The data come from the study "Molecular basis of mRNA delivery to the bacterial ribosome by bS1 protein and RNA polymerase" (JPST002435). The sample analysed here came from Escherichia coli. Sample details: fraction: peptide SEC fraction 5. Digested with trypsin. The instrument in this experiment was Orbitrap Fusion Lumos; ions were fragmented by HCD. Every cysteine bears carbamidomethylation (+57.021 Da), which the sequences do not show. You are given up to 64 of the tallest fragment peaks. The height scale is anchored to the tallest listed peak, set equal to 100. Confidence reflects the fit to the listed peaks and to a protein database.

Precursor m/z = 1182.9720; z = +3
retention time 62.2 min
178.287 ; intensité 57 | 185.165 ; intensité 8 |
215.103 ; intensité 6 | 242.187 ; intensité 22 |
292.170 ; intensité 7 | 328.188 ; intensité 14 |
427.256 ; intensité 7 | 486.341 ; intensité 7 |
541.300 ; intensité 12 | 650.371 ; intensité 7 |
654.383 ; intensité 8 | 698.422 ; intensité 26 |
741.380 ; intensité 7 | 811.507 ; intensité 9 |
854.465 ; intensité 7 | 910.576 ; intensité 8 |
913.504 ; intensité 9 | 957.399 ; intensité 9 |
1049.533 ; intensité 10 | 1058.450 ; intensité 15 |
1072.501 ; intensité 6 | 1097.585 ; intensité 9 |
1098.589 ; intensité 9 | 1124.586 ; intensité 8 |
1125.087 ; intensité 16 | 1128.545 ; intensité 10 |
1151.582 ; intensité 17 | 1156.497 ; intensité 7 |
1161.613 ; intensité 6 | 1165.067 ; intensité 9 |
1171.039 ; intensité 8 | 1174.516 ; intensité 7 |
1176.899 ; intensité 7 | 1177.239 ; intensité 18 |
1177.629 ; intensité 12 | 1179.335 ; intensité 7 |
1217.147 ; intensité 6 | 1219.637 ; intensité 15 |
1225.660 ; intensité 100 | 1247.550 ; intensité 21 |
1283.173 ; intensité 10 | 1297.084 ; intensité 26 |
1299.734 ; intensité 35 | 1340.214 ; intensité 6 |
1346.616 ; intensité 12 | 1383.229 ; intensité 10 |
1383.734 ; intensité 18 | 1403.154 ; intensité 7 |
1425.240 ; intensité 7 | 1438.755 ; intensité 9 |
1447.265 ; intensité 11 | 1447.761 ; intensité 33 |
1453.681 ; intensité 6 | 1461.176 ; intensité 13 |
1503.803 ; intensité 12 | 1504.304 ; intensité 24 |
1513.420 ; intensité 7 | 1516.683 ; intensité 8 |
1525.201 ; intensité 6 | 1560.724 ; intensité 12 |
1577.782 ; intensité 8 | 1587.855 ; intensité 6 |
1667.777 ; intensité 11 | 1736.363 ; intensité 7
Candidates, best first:
* E[Methyl]AVNLIQSLDPRPGQSIQTGEPEYVIPDVLVR (confidence 40%)
* anything else (confidence 60%)
Precursor neutral mass: 3545.894 Da
Peak labels: 486.341: y4 | 698.422: y6 | 811.507: y7 | 910.576: y8 | 1299.734: y11 | 650.371: y11²⁺ | 1225.660: y22²⁺ | 1283.173: y23²⁺ | 1383.229: y25²⁺ | 1447.265: y26²⁺ | 1503.803: y27²⁺ | 215.103: b2 | 541.300: b5 | 654.383: b6 | 1097.585: b10 | 1124.586: b21²⁺ | 1425.240: b26²⁺ | 1217.147: y22-NH3²⁺ | 1438.755: y26-NH3²⁺ | 328.188: int(DVL) | 427.256: int(DVLV) | 1098.589: b10 13C | 1125.087: b21²⁺ 13C | 1383.734: y25²⁺ 13C | 1447.761: y26²⁺ 13C | 1504.304: y27²⁺ 13C